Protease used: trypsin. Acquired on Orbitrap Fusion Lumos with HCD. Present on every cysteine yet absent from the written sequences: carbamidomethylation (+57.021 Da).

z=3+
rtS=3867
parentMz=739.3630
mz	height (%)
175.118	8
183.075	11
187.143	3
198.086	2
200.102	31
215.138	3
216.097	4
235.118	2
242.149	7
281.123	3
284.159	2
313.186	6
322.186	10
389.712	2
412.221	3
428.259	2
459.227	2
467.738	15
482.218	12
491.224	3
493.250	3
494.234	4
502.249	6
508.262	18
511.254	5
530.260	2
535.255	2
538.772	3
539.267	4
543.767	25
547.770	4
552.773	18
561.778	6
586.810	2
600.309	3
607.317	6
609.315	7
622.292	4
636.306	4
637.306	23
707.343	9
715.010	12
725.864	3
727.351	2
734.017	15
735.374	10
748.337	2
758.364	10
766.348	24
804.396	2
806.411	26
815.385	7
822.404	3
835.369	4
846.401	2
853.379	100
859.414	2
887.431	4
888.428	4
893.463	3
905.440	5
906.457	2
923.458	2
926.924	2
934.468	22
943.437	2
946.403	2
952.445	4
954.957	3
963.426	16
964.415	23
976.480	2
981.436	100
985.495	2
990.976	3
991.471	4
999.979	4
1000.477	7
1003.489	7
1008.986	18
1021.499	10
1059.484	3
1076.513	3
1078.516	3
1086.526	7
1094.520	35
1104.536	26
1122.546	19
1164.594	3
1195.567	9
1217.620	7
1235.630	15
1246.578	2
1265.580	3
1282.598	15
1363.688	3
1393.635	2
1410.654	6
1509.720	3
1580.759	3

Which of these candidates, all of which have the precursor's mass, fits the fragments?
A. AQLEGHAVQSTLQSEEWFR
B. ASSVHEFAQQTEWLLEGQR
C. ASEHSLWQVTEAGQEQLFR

It is A, AQLEGHAVQSTLQSEEWFR.

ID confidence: 0.99
Assigned peaks:
- y1, 175.118
- b2-NH3, 183.075
- internal TL-CO, 187.143
- internal QS-H2O, 198.086
- b2, 200.102
- internal TL, 215.138
- internal QS, 216.097
- internal QL, 242.149
- b3, 313.186
- y2, 322.186
- b9-NH3++, 459.227
- b9++, 467.738
- b5-NH3, 482.218
- y7++, 491.224
- b10-H2O++, 502.249
- y3, 508.262
- b10++, 511.254
- b11-H2O++, 552.773
- b11++, 561.778
- b12-H2O++, 609.315
- b6, 636.306
- y4, 637.306
- b7, 707.343
- b14++, 725.864
- y5-H2O, 748.337
- y5, 766.348
- b8, 806.411
- y6-H2O, 835.369
- y6, 853.379
- y14++, 859.414
- b9, 934.468
- y16-H2O++, 943.437
- y16++, 952.445
- y7-H2O, 963.426
- y7-NH3, 964.415
- y7, 981.436
- y17-H2O++, 999.979
- y17-NH3++, 1000.477
- b10-H2O, 1003.489
- y17++, 1008.986
- b10, 1021.499
- y8-H2O, 1076.513
- y8, 1094.520
- b11-H2O, 1104.536
- b11, 1122.546
- y9, 1195.567
- b12-H2O, 1217.620
- b12, 1235.630
- y10-NH3, 1265.580
- y10, 1282.598
- b13, 1363.688
- y11-NH3, 1393.635
- y11, 1410.654
- y12, 1509.720
- y13, 1580.759